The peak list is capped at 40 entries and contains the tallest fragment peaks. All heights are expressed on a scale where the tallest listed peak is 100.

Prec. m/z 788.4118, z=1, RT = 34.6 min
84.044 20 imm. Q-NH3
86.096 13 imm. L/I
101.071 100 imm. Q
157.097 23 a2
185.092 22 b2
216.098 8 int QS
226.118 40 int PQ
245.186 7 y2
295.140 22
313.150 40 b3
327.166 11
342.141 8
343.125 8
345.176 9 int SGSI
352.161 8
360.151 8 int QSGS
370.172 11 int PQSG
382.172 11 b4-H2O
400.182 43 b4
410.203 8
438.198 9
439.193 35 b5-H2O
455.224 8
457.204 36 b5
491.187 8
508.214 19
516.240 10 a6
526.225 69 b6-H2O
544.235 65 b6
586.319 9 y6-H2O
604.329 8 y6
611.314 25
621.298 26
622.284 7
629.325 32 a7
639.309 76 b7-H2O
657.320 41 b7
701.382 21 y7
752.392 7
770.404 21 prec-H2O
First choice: SPQSGSIL
Chance of being right: 99%
Next best: none found
Modifications: none
Chemical formula: C33H57N9O13
Theoretical neutral mass: 787.4076 Da
Error: -3.9 ppm
Bond coverage: 7 of 7
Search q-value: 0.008
Neutral mass: 787.405 Da

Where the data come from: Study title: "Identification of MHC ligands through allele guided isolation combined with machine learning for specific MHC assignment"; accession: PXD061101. Origin (species): Homo sapiens. The sample: strain: LP-1; material: cell line MHC class I immunopeptides; extract: 50% acetonitrile C18 elution. The spectra come from peptides that were not subjected to protease digestion. Fragmentation: HCD; instrument: Q Exactive.